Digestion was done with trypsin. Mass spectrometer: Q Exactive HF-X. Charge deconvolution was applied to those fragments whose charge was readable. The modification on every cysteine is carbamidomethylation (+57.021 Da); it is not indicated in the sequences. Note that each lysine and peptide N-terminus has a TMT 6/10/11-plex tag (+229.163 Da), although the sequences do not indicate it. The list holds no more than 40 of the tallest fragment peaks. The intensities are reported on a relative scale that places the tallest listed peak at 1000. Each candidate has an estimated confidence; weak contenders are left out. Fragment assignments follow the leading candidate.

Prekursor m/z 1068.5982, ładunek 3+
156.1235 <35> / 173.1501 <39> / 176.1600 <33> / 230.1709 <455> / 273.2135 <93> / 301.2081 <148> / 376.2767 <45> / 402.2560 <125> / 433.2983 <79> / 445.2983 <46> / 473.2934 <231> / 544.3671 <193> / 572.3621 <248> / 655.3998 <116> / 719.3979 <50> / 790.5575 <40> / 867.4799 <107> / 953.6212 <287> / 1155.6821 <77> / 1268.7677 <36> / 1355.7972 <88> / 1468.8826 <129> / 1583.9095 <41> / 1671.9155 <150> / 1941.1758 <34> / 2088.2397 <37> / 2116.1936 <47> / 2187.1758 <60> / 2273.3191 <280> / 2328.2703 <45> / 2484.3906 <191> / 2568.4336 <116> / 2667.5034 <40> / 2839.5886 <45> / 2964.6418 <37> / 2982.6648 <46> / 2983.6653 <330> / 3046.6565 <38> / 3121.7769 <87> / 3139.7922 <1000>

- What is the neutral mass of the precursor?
  Neutral mass: 3202.773 Da; formula: (m/z − 1.00728) × 3.

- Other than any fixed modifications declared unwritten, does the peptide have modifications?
  Yes. Present: oxidation on M5.

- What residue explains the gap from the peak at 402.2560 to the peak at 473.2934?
  The gap equals 71.0374 and corresponds to alanine (A), which has a residue mass of 71.0371.

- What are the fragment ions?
  - 376.2767: y1 +K
- 433.2983: y2 +G
- 790.5575: y3 +K
- 953.6212: y4 +Y
- 1155.6821: y6 +SD
- 1268.7677: y7 +L
- 1355.7972: y8 +S
- 1468.8826: y9 +I
- 1583.9095: y10 +D
- 1941.1758: y11 +K
- 2088.2397: y12 +F
- 2273.3191: y14 +GQ
- 301.2081: b1 +A
- 402.2560: b2 +T
- 473.2934: b3 +A
- 572.3621: b4 +V
- 719.3979: b5 +M(ox)
- 2568.4336: y17-CH4SO
- 2667.5034: y18-CH4SO
- 2839.5886: y20-CH4SO
- 655.3998: b5-CH4SO
- 867.4799: b7-CH4SO
- 1671.9155: b12-CH4SO
- 2187.1758: b17-CH4SO
- 273.2135: a1
- 445.2983: a3
- 544.3671: a4
- 230.1709: whole tag

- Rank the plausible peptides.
  ATAVM(ox)PDGQFKDISLSDYKGK (confidence 0.99)

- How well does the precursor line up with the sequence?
  The mass error is +0.3 ppm, as the calculated m/z is 1068.5979.

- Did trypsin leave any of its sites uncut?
  2 found, after K11 and K19.